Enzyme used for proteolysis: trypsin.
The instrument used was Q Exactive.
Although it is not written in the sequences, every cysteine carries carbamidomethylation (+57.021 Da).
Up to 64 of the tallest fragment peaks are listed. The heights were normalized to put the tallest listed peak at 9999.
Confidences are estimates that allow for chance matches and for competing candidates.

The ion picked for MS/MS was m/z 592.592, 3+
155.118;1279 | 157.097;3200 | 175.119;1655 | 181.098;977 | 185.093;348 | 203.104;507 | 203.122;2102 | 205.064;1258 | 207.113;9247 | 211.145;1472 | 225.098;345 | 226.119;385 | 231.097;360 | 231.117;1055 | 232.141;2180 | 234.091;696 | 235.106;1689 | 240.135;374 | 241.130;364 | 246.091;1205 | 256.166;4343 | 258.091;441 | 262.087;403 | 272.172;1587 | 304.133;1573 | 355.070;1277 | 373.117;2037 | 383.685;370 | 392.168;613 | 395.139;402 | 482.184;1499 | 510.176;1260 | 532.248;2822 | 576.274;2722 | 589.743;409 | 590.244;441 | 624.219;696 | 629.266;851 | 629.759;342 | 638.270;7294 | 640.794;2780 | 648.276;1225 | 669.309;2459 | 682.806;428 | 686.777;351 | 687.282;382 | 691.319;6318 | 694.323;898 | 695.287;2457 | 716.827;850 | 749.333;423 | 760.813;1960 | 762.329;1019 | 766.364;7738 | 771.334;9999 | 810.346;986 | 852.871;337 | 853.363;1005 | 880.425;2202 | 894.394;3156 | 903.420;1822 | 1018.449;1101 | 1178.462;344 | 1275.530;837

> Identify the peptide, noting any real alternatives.
  GVVMNPCDHPHGGGEGR, 90%

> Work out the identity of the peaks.
157.10 = b2, 175.12 = y1, 181.10 = y3^2+, 232.14 = y2, 256.17 = b3, 373.12 = PCD internal, 383.69 = y8^2+, 510.18 = PCDH internal, 532.25 = y6, 589.74 = y11^2+, 590.24 = y11^2+ isotope, 629.27 = y12-H2O^2+, 629.76 = y12-NH3^2+, 638.27 = y12^2+, 669.31 = y7, 686.78 = y13-NH3^2+, 687.28 = y13-NH3^2+ isotope, 695.29 = y13^2+, 749.33 = y8-NH3, 760.81 = y14^2+, 766.36 = y8, 810.35 = y15^2+, 903.42 = y9, 1018.45 = y10, 1275.53 = y12

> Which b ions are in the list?
b2 and b3.

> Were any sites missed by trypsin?
Missed cleavages: none.